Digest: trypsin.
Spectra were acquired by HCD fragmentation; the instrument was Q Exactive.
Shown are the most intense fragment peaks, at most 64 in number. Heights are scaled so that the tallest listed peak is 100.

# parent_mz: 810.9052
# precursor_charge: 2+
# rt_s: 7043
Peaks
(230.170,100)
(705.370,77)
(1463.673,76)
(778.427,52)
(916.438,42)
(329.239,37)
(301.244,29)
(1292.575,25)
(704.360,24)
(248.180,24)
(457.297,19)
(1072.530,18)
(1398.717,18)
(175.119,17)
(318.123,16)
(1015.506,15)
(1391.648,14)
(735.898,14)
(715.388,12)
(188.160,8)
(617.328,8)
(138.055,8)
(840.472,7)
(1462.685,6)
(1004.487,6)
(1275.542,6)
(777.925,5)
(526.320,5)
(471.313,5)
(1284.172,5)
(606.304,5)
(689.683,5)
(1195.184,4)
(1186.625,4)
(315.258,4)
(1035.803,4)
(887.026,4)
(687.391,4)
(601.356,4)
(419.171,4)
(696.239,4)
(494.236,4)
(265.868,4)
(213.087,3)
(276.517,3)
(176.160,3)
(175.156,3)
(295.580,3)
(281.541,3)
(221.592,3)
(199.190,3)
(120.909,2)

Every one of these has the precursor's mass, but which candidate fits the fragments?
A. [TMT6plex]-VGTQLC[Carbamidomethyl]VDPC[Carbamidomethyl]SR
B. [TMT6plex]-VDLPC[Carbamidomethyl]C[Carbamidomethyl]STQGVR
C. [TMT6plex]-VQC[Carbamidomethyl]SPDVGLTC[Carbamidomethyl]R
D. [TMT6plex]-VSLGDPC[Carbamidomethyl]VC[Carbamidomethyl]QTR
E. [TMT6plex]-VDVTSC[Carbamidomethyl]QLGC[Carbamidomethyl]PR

C, which is [TMT6plex]-VQC[Carbamidomethyl]SPDVGLTC[Carbamidomethyl]R.

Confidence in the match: confident
What each peak is: 175.119 -> y1, 606.304 -> y5, 705.370 -> y6, 1004.487 -> y9, 1292.575 -> y11, 329.239 -> b1, 457.297 -> b2, 617.328 -> b3, 704.360 -> b4, 916.438 -> b6, 1015.506 -> b7, 1072.530 -> b8, 318.123 -> y2-NH3, 419.171 -> y3-NH3, 494.236 -> y9-NH3^2, 1275.542 -> y11-NH3, 301.244 -> a1, 213.087 -> int. PD, 230.170 -> whole tag